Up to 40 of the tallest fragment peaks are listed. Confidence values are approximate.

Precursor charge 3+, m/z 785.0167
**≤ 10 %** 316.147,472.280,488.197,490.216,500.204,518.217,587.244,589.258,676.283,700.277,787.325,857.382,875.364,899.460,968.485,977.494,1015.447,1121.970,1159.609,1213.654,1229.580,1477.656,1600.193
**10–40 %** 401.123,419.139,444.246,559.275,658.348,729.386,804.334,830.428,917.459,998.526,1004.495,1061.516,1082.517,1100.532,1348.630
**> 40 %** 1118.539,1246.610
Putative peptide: N[Deamidated]SSEVSAEAETEGGSSTAVDEAPK
Estimated probability: 90%
Mods: deamidation on N1 | Monoisotopic mass: 2352.0089 Da | Precursor error: +8.2 ppm | Intensity explained: 70% | Observed mass: 2352.028 Da | Residues whose order the peaks leave open: N1-E4, S6-A7, E8-A9, T11-E12, E21-K24
Ion assignments: [(419.139, "b4"), (444.246, "y4"), (490.216, "a5"), (500.204, "b5-H2O"), (518.217, "b5"), (559.275, "y5"), (658.348, "y6"), (676.283, "b7"), (729.386, "y7"), (787.325, "b8-H2O"), (830.428, "y8"), (899.460, "y9-H2O"), (917.459, "y9"), (1004.495, "y10"), (1061.516, "y11"), (1100.532, "y12-H2O"), (1118.539, "y12"), (1229.580, "y13-H2O"), (1348.630, "y14"), (1477.656, "y15")]

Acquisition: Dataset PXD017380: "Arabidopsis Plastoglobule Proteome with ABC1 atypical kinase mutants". Sample species: Arabidopsis thaliana. Conditions of this sample: strain: Col-0; time: 2.5 weeks growth; medium: soil, 16 hour photoperiod. Digestion of the proteins employed trypsin. Which instrument? Q Exactive.